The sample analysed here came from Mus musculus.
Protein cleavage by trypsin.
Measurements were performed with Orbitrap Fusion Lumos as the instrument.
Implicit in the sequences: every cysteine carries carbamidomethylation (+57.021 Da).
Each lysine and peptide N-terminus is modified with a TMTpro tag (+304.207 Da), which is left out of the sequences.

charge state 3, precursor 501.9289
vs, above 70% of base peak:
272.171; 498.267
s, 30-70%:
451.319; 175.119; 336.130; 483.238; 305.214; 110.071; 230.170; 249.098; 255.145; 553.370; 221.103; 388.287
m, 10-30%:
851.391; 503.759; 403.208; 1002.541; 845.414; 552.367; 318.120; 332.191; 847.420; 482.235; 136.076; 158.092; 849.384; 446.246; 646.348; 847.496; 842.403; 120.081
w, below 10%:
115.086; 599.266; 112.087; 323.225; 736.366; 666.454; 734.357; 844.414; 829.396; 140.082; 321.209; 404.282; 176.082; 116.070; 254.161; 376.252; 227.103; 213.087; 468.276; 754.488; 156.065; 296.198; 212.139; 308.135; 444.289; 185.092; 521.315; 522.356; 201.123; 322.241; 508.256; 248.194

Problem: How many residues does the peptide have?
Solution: Residues: 10.

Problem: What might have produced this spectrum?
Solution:
1. RSDLDDPEPR [0.99]

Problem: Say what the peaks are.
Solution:
  112.09 imm R-NH3
  158.09 y1-NH3+
  175.12 y1+
  254.16 y2-H2O+
  255.15 y2-NH3+
  272.17 y2+
  305.21 whole tag
  332.19 b3++
  446.25 b5++
  498.27 y4+
  503.76 b6++
  646.35 b3-NH3+

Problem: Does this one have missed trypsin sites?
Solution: The number of missed sites is 1: after R1.

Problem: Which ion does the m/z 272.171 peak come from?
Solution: The ion y2+ gives the peak at m/z 272.171; it corresponds to the last 2 residues (PR), charge 1+.

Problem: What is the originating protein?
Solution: Eukaryotic elongation factor 2 kinase (Eef2k, O08796), residues 447 to 456.

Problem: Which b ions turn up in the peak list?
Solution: b3, b5 and b6.